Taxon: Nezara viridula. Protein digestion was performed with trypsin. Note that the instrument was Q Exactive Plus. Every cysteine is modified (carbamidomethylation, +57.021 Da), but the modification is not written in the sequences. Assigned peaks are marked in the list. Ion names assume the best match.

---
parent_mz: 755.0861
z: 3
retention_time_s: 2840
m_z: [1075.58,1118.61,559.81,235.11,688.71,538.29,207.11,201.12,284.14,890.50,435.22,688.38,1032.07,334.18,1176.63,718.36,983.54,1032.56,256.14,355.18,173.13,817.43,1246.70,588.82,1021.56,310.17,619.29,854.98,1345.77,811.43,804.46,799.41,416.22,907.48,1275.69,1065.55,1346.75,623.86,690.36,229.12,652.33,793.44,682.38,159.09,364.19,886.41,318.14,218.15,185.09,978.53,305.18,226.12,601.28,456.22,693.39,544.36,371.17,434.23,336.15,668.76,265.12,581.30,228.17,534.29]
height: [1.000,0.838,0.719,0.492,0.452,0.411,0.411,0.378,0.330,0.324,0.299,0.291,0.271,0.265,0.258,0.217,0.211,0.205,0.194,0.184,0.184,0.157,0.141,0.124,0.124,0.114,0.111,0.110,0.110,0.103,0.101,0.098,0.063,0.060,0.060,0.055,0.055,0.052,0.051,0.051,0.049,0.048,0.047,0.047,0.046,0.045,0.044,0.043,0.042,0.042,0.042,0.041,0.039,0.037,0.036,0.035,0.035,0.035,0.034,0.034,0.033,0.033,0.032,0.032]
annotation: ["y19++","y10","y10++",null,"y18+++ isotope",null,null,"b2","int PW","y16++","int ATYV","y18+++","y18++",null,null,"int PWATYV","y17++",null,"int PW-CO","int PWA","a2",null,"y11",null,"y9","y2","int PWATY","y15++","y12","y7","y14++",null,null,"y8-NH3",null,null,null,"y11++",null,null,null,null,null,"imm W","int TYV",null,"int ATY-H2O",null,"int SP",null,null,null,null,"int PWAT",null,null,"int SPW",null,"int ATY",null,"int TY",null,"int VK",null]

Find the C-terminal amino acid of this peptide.
K (lysine).

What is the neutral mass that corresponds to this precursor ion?
Using (m/z − 1.00728) × 3, the mass is 2262.236 Da.

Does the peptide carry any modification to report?
No, none.

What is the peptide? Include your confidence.
ISPWATYVVKPPITEGLTYK
Match confidence: confident